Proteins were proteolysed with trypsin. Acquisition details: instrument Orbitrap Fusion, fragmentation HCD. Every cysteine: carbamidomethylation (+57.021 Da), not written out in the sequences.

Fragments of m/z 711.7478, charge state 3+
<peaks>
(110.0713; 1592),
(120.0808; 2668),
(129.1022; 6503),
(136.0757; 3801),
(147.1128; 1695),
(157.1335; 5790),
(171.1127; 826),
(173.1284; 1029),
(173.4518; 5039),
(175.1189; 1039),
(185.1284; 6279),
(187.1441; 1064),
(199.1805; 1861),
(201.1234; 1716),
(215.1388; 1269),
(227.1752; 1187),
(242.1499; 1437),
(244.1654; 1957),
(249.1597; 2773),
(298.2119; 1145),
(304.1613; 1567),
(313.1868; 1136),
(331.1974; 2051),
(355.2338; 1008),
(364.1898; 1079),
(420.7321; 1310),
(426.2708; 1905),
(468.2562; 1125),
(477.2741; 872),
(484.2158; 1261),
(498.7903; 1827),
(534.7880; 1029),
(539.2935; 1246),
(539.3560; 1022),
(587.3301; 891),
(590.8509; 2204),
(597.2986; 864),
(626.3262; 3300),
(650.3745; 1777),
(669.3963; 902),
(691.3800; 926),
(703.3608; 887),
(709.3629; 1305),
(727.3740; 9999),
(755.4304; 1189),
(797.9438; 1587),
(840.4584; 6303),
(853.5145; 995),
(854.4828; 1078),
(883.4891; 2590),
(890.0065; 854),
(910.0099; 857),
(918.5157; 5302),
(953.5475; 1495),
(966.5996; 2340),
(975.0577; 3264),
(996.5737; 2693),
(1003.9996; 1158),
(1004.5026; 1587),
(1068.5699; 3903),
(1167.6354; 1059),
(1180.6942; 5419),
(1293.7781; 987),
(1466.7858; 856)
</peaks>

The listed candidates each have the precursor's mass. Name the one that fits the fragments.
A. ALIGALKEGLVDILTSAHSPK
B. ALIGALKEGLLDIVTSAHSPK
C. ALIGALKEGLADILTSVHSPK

Option: A; peptide: ALIGALKEGLVDILTSAHSPK. Matched b and y ion counts: 31 for A, 22 for B and 18 for C.

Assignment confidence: confident
Annotated peaks: 727.3740 y7, 129.1022 y1-H2O, 840.4584 y8, 185.1284 b2, 157.1335 a2, 1180.6942 b12, 918.5157 y18^2, 1068.5699 y10, 626.3262 y6, 975.0577 y19^2, 966.5996 b10, 590.8509 b12^2, 331.1974 y3, 244.1654 y2, 426.2708 b5, 199.1805 int(LI-CO), 650.3745 y19^3, 147.1128 y1, 110.0713 imm H, 797.9438 y15^2, 953.5475 y9, 242.1499 int(IGA), 420.7321 y8^2, 709.3629 y7-H2O, 215.1388 int(LT), 539.2935 y5, 227.1752 int(LI), 298.2119 b3, 313.1868 y3-H2O, 468.2562 y4, 364.1898 y7^2, 854.4828 y16^2, 187.1441 int(LT-CO), 1167.6354 y11, 534.7880 y10^2, 539.3560 b6, 355.2338 b4, 853.5145 b9, 1293.7781 b13, 477.2741 y9^2, 910.0099 y18-NH3^2, 1466.7858 y14, 890.0065 y17^2, 171.1127 int(IG)